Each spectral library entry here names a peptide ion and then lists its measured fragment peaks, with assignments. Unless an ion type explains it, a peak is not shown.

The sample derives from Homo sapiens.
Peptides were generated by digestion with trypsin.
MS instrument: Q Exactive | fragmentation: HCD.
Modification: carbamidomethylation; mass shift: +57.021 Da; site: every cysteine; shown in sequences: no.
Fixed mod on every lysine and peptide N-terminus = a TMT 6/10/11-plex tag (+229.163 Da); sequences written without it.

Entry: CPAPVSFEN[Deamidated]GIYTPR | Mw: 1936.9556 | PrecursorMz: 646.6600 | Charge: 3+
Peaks
102.055 | 9 "imm(E)"
120.081 | 63 "imm(F)"
136.076 | 17 "imm(Y)"
175.119 | 20 "y1"
230.170 | 50 "tag ion"
255.145 | 22 "y2-NH3"
266.150 | 23 "int. PAP"
272.172 | 15 "y2"
284.161 | 15 "int. PVS"
362.207 | 8 "a1"
373.220 | 10 "y3"
390.201 | 71 "b1"
487.254 | 6 "b2"
530.297 | 13 "a3"
536.283 | 20 "y4"
558.292 | 100 "b3"
706.390 | 30 "y6"
726.418 | 10 "a5"
754.414 | 20 "b5"
821.417 | 35 "y7"
823.434 | 21 "b6-H2O"
841.446 | 15 "b6"
950.460 | 15 "y8"
ID confidence: firm

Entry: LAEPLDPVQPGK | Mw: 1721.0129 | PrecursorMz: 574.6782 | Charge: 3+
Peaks
101.071 | 10 "imm(Q)"
169.134 | 30 "int. PV-CO"
197.129 | 13 "int. PV"
230.170 | 44 "tag ion"
265.679 | 10 "y3²⁺"
312.156 | 4 "int. DPV"
315.259 | 11 "a1"
325.187 | 12 "int. PVQ"
326.171 | 17 "int. PLD"
343.255 | 23 "b1"
376.276 | 41 "y1"
414.292 | 14 "b2"
433.298 | 51 "y2"
515.340 | 9 "a3"
530.351 | 100 "y3"
543.335 | 74 "b3"
640.391 | 11 "b4"
641.385 | 24 "y4-NH3"
658.411 | 7 "y4"
725.477 | 8 "a5"
753.471 | 11 "b5"
868.499 | 66 "b6"
1065.623 | 5 "y8-NH3"
ID confidence: firm